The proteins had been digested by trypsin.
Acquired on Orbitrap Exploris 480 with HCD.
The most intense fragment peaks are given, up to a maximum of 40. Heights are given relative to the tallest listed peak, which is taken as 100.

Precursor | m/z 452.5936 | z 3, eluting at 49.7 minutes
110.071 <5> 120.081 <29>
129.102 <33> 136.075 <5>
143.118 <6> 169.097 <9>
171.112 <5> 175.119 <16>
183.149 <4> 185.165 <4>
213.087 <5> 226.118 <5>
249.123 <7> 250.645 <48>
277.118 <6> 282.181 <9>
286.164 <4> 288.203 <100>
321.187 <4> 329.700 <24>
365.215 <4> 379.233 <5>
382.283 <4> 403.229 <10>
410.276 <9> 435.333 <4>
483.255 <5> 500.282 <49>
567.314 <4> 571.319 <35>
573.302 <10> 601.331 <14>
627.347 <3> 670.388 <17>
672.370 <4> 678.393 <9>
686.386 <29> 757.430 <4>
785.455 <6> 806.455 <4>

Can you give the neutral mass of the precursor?
Applying (m/z − 1.00728) × 3 yields 1354.759 Da.

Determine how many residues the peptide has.
It contains 12 residues.

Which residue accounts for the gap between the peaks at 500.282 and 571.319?
With a residue mass of 71.037, alanine (A) matches the gap of 71.037.

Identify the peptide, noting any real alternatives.
FEKPAIVAPDIR
Probability: 0.99

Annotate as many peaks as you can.
immonium F (120.081), int. VA-28 (143.118), int. PA (169.097), int. VA (171.112), y1 (175.119), int. PD (213.087), a2 (249.123), y4^2 (250.645), b2 (277.118), int. PAI (282.181), y5^2 (286.164), y2 (288.203), y3 (403.229), int. KPAI (410.276), y4-17 (483.255), y4 (500.282), y5 (571.319), b5 (573.302), y6 (670.388), b6 (686.386), b7 (785.455)

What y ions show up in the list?
y1, y2, y3, y4, y5 and y6.

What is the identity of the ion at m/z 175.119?
For m/z 175.119, the assignment is y1: the last residue (R), charge 1+.

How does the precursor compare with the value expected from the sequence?
The error is -1.4 ppm relative to the theoretical m/z of 452.5942.

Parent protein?
Capsule polysaccharide biosynthesis (Pden_3555, A1B7Y1), residues 919 to 930; number of other genes with the same peptide: 1.